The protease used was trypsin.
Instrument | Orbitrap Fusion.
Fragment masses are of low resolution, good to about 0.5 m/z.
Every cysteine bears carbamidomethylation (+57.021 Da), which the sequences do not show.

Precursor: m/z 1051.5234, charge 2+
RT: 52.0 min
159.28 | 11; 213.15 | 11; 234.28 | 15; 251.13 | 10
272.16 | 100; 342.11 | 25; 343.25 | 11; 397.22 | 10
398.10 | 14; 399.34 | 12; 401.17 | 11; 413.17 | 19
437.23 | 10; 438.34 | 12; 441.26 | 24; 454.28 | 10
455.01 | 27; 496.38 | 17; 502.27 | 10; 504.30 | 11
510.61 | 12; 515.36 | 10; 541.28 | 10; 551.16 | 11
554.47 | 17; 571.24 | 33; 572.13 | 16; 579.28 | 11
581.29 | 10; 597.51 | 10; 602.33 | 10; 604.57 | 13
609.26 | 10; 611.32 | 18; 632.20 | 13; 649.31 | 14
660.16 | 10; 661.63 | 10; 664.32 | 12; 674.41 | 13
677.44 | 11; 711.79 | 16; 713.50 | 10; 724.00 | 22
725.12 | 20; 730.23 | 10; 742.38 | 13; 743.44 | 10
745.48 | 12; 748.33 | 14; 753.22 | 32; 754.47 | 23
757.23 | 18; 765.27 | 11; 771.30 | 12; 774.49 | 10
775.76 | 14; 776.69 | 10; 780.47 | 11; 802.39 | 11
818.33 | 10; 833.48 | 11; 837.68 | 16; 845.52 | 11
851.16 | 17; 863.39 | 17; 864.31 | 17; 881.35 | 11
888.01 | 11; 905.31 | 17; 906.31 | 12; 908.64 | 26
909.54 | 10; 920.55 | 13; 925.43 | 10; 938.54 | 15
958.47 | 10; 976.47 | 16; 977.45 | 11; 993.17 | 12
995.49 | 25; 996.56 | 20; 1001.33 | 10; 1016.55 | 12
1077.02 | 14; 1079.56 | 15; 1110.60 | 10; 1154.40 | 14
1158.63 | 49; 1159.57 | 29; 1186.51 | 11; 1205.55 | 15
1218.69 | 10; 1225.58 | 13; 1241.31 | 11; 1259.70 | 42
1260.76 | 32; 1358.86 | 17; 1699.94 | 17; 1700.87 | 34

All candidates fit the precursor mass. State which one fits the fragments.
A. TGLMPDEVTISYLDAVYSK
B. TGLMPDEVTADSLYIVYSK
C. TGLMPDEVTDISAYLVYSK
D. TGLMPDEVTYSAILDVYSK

Final answer: D, TGLMPDEVTYSAILDVYSK. Matching b and y ions: 12 for A, 12 for B, 12 for C and 16 for D.

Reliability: 0.99
Fragment annotation:
* 234.28 = y2
* 272.16 = b3
* 397.22 = y3
* 496.38 = y4
* 611.32 = y5
* 908.64 = y8
* 909.54 = y8 M+1
* 995.49 = y9
* 1079.56 = a10
* 1158.63 = y10
* 1159.57 = y10 M+1
* 1259.70 = y11
* 1260.76 = y11 M+1
* 1358.86 = y12
* 1699.94 = y15